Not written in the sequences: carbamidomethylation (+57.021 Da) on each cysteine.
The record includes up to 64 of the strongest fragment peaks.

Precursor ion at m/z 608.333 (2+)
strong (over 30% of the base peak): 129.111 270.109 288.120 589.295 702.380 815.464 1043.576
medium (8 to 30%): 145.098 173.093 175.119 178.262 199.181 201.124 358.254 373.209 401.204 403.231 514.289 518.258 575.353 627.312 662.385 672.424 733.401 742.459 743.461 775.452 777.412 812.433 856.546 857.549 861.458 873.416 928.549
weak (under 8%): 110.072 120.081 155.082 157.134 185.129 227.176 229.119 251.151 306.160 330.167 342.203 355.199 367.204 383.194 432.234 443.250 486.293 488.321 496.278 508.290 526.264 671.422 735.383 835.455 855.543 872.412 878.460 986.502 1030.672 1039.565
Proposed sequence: ATDILIADLDR
Estimated probability: 0.50
Runners-up: ATDILIADIDR (prob. 0.50)
The sequence fits with Ile and with Leu.
Peak labels for the first candidate: 145.098 -> a2; 155.082 -> b2-H2O; 157.134 -> int(IA-CO); 173.093 -> b2; 175.119 -> y1; 185.129 -> int(IA); 199.181 -> int(IL-CO); 201.124 -> int(DI-CO); 227.176 -> int(IL); 229.119 -> int(DI); 270.109 -> b3-H2O; 288.120 -> b3; 330.167 -> int(TDI); 342.203 -> int(DIL); 373.209 -> a4; 383.194 -> b4-H2O; 401.204 -> b4; 403.231 -> y3; 443.250 -> int(TDIL); 486.293 -> a5; 496.278 -> b5-H2O; 514.289 -> b5; 518.258 -> y4; 589.295 -> y5; 702.380 -> y6; 815.464 -> y7; 928.549 -> y8; 1043.576 -> y9

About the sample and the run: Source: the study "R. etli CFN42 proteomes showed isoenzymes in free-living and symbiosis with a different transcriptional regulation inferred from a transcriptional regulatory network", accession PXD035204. Taxon: Rhizobium etli CFN 42. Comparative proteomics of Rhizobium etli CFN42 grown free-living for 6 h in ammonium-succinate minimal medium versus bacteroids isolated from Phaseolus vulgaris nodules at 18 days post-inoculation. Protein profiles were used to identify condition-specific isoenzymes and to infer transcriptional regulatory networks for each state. Experimental condition: strain: CFN42; material: free-living cells; setting: free-living culture; time: 6 h growth; medium: minimal medium with ammonium chloride and succinate. enzyme=trypsin. Fragmentation: HCD; instrument: LTQ.